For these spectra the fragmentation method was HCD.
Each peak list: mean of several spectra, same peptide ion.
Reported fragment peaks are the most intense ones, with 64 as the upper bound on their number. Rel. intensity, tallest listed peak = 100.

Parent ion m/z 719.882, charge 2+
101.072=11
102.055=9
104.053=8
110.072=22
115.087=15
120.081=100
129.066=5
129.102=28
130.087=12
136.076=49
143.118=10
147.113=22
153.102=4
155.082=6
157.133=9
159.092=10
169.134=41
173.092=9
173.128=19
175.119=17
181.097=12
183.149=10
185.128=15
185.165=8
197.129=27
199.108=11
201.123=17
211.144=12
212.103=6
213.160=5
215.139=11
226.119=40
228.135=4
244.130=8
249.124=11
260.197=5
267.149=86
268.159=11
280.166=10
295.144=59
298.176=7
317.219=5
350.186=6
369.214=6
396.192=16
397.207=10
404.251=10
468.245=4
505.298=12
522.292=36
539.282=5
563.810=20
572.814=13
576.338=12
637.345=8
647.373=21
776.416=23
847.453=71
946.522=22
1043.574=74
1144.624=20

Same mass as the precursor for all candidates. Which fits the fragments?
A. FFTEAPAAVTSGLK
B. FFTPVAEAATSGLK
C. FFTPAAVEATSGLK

B, FFTPVAEAATSGLK. Matched ions (b and y): 11 for A, 16 for B and 13 for C.

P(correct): 0.99
Marked peaks:
120.081,imm(F)
267.149,a2
1043.574,y11
847.453,y9
295.144,b2
169.134,int(PV-CO)
226.119,int(AAT-H2O)
522.292,y11²⁺
129.102,y1-H2O
197.129,int(PV)
776.416,y8
946.522,y10
147.113,y1
647.373,y7
1144.624,y12
563.810,y12-H2O²⁺
396.192,b3
572.814,y12²⁺
576.338,y6
505.298,y5
181.097,int(TP-H2O)
130.087,y1-NH3
199.108,int(TP)
249.124,int(FT)
280.166,int(TPV-H2O)
404.251,y4
397.207,int(PVAE)
102.055,imm(E)
173.092,int(AT)
244.130,int(AAT)
637.345,y13-H2O²⁺
298.176,int(TPV)
155.082,int(AT-H2O)
369.214,int(TPVA)
317.219,y3
539.282,int(PVAEAA)
260.197,y2
468.245,int(PVAEA)